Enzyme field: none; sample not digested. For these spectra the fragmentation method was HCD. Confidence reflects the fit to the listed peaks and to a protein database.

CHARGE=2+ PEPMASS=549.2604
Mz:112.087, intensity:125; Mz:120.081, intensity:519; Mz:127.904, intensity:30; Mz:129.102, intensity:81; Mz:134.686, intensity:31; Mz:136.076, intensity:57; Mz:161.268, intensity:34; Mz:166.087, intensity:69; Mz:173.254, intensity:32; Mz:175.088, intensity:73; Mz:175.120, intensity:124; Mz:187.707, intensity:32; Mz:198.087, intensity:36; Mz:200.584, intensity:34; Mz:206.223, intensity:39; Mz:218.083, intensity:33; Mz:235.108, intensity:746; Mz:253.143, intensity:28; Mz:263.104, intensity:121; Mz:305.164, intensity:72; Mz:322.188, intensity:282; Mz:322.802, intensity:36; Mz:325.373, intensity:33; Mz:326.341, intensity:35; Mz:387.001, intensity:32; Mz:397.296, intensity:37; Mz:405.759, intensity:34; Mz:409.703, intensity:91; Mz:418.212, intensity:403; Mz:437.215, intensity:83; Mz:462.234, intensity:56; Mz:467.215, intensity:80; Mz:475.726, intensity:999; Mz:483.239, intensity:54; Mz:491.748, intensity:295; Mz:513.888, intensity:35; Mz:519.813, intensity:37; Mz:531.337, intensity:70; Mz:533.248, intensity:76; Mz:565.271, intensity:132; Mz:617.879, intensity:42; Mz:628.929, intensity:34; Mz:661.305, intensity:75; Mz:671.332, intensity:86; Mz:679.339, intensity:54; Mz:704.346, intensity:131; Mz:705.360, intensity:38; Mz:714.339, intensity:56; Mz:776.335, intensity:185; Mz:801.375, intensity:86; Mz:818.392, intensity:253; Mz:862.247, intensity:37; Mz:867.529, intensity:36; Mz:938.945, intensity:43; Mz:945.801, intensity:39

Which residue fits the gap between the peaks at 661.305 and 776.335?
The peaks are 115.030 apart, matching aspartate (D) with residue mass 115.027.

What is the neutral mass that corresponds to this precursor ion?
Taking the proton mass 1.00728 off the m/z and then multiplying by 2 gives 1096.506 Da.

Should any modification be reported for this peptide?
None to report.

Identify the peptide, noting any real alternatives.
1. DFNRQDRF, 99%

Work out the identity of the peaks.
imm R-NH3: 112.09
imm F: 120.08
y1: 166.09
a2: 235.11
b2: 263.10
y2-NH3: 305.16
y2: 322.19
y6-NH3 2+: 409.70
y6 2+: 418.21
y3: 437.22
y7-NH3 2+: 483.24
y7 2+: 491.75
b4: 533.25
y4: 565.27
b5: 661.31
y5-NH3: 704.35
b6: 776.34
y6-NH3: 818.39